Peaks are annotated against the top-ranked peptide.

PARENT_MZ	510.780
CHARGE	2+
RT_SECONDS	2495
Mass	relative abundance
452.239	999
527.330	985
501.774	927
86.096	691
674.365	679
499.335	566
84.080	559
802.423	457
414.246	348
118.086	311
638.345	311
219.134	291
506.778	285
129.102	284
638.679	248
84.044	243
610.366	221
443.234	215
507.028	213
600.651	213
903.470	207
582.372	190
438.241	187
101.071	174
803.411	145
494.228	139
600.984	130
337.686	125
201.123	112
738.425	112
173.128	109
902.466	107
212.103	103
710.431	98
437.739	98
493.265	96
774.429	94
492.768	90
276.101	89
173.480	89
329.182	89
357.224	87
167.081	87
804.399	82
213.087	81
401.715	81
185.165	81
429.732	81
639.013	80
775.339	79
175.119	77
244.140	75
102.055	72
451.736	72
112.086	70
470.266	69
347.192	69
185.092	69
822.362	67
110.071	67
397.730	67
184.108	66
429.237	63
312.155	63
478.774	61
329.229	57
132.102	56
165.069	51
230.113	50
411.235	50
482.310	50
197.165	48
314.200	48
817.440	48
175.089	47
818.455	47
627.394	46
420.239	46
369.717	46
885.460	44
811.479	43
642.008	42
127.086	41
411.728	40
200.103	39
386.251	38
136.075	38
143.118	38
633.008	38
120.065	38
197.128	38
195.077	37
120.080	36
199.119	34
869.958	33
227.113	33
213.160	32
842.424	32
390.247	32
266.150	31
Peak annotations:
ion	m/z
imm(Q-NH3)	84.04
imm(L/I)	86.10
imm(Q)	101.07
imm(R-NH3)	112.09
y1	118.09
y2-H2O	201.12
internal-QT-H2O	212.10
y2	219.13
b2-NH3	227.11
internal-QT	230.11
b2	244.14
internal-M(+15.99)Q	276.10
y3-H2O	329.18
a3	329.23
b6^2	337.69
y3	347.19
b3	357.22
a4	386.25
b7^2	401.72
b4	414.25
b8-H2O^2	443.23
b8^2	452.24
y4	494.23
a5	499.34
p-H2O^2	501.77
b5	527.33
b6-CH4SO	610.37
b6	674.37
b7-CH4SO	738.43
a7	774.43
b7	802.42
b8-H2O	885.46
b8	903.47
Peptide: RSLGIM(+15.99)QTV
Certainty: 99%
Alternatives: none
Monoisotopic mass: 1019.5434 Da | Matched intensity: 59% | From protein: Condensin-2 complex subunit G2 (NCAPG2, Q86XI2) | Residues: 908-916 | Species: Homo sapiens | Order not fixed by the main ion series: R1-S2

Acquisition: Species: Homo sapiens. Conditions of this sample: run type: fraction series; strain: SK-N-MC expressing HLA-A*02:01; material: cells; health: Ewing sarcoma; treatment: interferon gamma; dose: 100 IU/mL; time: 24 h; extract: HLA class I peptides (bb7.2 immunoprecipitation); fraction: 10. The peptides were analyzed without enzymatic digestion. Instrument: Orbitrap Fusion; fragmentation: HCD.